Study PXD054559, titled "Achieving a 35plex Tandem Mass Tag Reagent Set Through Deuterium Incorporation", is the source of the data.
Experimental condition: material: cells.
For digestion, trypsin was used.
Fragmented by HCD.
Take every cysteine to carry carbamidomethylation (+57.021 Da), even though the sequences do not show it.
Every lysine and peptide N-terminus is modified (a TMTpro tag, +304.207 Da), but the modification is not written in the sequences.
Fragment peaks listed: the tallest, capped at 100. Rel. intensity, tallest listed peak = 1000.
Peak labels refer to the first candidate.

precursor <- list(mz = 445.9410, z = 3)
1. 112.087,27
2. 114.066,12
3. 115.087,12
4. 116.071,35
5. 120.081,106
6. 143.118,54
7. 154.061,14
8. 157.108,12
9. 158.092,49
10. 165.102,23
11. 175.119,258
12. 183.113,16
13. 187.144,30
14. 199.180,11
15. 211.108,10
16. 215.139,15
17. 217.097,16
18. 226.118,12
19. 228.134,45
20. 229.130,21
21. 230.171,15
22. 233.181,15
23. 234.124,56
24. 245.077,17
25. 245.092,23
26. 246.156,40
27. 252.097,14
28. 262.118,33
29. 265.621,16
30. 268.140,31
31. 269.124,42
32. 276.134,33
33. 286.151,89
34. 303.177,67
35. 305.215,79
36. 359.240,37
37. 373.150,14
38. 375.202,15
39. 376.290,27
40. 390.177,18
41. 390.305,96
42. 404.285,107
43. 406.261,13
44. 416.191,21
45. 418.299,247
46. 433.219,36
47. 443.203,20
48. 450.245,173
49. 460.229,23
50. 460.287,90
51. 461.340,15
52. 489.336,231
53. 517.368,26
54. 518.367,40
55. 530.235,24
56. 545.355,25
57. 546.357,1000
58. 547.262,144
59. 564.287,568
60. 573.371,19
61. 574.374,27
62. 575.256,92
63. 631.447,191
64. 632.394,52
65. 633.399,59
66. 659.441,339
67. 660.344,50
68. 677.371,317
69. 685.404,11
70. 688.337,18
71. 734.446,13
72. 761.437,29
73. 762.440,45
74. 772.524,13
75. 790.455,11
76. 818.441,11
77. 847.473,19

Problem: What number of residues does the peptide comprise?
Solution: Residues: 9.

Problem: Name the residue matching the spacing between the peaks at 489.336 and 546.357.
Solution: The residue matching the gap of 57.021 is glycine (G), residue mass 57.021.

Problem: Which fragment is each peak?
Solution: {"y1+": 175.119, "y2+": 303.177, "y3+": 450.245, "y4+": 564.287, "y5+": 677.371, "y6+": 790.455, "y7+": 847.473, "b1+": 418.299, "b2+": 489.336, "b3+": 546.357, "b4+": 659.441, "b5+": 772.524, "y1-H2O+": 157.108, "y1-NH3+": 158.092, "y2-NH3+": 286.151, "y3-NH3+": 433.219, "y4-NH3+": 547.262, "y5-NH3+": 660.344, "a1+": 390.305, "a2+": 461.340, "a3+": 518.367, "a4+": 631.447, "IN internal": 228.134, "NF-CO internal": 234.124, "NF internal": 262.118, "FQ internal": 276.134, "INF internal": 375.202, "NFQ internal": 390.177, "Imm-R-NH3": 112.087, "Imm-F": 120.081, "cleaved tag": 305.215}

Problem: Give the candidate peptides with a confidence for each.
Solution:
* LAGIINFQR - 99%

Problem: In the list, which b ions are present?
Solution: b1, b2, b3, b4 and b5.

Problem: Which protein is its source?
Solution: 26S proteasome non-ATPase regulatory subunit 12 (PSMD12, O00232), residues 409 to 417.

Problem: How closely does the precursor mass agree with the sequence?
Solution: The expected m/z is 445.9404, making the error +1.2 ppm.

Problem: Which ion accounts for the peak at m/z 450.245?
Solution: The annotation at m/z 450.245 is y3+, which stands for the last 3 residues (FQR), charge 1+.